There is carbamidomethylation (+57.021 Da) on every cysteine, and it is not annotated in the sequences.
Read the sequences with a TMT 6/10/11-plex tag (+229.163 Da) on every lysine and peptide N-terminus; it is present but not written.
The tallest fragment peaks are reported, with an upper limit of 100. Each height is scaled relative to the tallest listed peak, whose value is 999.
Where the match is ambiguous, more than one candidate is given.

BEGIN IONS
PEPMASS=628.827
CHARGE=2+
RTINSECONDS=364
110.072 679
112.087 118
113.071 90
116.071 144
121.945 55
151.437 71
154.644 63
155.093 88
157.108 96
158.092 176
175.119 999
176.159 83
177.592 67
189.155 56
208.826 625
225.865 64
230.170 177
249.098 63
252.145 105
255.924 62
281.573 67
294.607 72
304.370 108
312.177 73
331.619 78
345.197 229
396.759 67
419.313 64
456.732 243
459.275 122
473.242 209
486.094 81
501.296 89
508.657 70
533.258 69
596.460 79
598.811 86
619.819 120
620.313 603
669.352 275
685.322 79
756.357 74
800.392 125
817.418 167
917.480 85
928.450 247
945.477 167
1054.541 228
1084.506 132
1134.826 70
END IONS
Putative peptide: DRANMQHR
Reliability: secure, 99%
Modifications: only the fixed ones | Formula: C47[13C]4H86N19[15N]O15S | Share of listed intensity explained: 63% | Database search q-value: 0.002 | Source protein: Heterogeneous nuclear ribonucleoprotein F (HNRNPF, P52597) | Organism: Homo sapiens | Observed mass: 1255.639 Da | Stretches of unproven order: N4-M5
Peaks accounted for: {"110.072": "immonium H", "112.087": "immonium R-NH3", "157.108": "y1-H2O", "158.092": "y1-NH3", "175.119": "y1", "230.170": "whole tag", "312.177": "y2", "345.197": "b1", "456.732": "y7^2+", "473.242": "b6^2+", "501.296": "b2", "533.258": "b7-NH3^2+", "619.819": "parent-H2O^2+", "620.313": "parent-NH3^2+", "669.352": "b4-NH3", "685.322": "y5", "756.357": "y6", "800.392": "b5-NH3", "817.418": "b5", "917.480": "a6", "928.450": "b6-NH3", "945.477": "b6"}

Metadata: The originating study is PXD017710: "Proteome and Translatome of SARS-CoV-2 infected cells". Sampled organism(s): Homo sapiens. Sample details: run type: fraction series; material: cells; fraction: 2. Protease used: trypsin. The peptide ions were fragmented by HCD; the mass spectrometer was Q Exactive HF.